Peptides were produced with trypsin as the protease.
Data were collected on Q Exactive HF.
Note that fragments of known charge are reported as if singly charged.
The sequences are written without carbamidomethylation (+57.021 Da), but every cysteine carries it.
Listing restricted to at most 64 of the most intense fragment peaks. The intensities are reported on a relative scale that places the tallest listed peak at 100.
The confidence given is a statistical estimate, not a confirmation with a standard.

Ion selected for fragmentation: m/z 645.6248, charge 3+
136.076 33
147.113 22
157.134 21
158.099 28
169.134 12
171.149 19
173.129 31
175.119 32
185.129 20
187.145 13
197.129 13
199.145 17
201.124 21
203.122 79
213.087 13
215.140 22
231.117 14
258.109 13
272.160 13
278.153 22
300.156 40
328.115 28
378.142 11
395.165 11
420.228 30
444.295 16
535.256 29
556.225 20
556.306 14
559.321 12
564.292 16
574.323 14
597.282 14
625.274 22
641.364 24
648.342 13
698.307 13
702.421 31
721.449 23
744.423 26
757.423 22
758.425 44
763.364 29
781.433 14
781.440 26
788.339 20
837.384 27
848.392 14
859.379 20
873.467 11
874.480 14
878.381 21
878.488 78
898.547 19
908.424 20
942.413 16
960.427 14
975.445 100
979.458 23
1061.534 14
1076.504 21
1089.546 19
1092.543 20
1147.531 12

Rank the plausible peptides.
MVQEHYATPDDIDAAMK [99%]

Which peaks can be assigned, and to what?
| m/z | ion |
|---|---|
| 136.076 | imm. Y |
| 147.113 | y1 |
| 203.122 | a2 |
| 231.117 | b2 |
| 258.109 | internal-DAA |
| 278.153 | y2 |
| 300.156 | internal-IDA |
| 328.115 | internal-PDD |
| 395.165 | internal-QEH |
| 420.228 | y4 |
| 535.256 | y5 |
| 556.225 | internal-PDDID |
| 597.282 | a5 |
| 625.274 | b5 |
| 648.342 | y6 |
| 763.364 | y7 |
| 788.339 | b6 |
| 859.379 | b7 |
| 942.413 | b8-H2O |
| 960.427 | b8 |
| 975.445 | y9 |
| 1076.504 | y10 |
| 1147.531 | y11 |

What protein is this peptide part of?
3-hydroxybutyryl-CoA dehydrogenase (mmgB1, A0ABY3YV66), residues 538 to 554.

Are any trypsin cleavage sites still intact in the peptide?
Count: 0.